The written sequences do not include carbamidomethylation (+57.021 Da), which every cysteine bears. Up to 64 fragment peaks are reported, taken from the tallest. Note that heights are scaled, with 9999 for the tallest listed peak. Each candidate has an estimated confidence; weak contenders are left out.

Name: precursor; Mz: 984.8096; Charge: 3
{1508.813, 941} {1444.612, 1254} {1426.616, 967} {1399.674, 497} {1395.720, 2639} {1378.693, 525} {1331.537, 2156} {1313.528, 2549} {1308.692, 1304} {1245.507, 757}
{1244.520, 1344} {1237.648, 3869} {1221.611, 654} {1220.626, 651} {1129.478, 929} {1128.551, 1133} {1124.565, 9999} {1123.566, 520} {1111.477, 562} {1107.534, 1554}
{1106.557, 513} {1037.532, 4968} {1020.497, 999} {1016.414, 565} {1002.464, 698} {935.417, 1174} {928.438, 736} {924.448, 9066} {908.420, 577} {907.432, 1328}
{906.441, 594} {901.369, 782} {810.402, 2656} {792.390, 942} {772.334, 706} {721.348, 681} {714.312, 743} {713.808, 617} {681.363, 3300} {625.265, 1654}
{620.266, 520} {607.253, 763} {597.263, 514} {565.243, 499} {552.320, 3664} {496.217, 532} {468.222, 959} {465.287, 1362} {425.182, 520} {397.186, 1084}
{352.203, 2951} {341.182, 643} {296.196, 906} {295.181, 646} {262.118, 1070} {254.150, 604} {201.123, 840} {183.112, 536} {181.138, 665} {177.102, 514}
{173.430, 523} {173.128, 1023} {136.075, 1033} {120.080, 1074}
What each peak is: 181.138: y1 | 295.181: y2 | 352.203: y3 | 465.287: y4 | 552.320: y5 | 681.363: y6 | 341.182: y6^2 | 810.402: y7 | 924.448: y8 | 1037.532: y9 | 1124.565: y10 | 1237.648: y11 | 1308.692: y12 | 1395.720: y13 | 1508.813: y14 | 262.118: b3 | 425.182: b4 | 496.217: b5 | 625.265: b6 | 772.334: b7 | 901.369: b8 | 1016.414: b9 | 1129.478: b10 | 1244.520: b11 | 1331.537: b12 | 1444.612: b13 | 792.390: y7-H2O | 397.186: y7-NH3^2 | 906.441: y8-H2O | 907.432: y8-NH3 | 1020.497: y9-NH3 | 1106.557: y10-H2O | 1107.534: y10-NH3 | 1220.626: y11-NH3 | 1378.693: y13-NH3 | 607.253: b6-H2O | 1111.477: b10-H2O | 1313.528: b12-H2O | 1426.616: b13-H2O | 177.102: a2 | 468.222: a5 | 597.263: a6 | 173.128: internal SL-CO | 183.112: internal SL-H2O | 201.123: internal SL | 120.080: imm(F) | 136.075: imm(Y)
Candidate: GFGYAEFEDLDSLLSALSLNEESLGNR[Label:13C(6)]
Confidence: confident, 99%
Theoretical neutral mass: 2951.4132 Da
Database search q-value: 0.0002
Protein match: Eukaryotic translation initiation factor 4B (EIF4B, P23588)
Position in protein: 138-164
Measured neutral mass: 2951.407 Da
Residues the ladder does not order: G1-G3

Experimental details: This sample is of Homo sapiens origin. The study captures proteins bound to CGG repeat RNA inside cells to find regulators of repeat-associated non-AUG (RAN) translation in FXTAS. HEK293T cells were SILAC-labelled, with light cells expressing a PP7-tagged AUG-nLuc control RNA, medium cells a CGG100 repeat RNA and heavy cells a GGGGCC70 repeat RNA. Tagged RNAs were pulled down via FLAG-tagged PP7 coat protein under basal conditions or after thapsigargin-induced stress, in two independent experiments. Conditions of this sample: strain: HEK293T; material: cells; extract: FLAG pull-down of PP7-tagged RNA. Protease for the digest: trypsin. MS instrument: Orbitrap Fusion | fragmentation: HCD.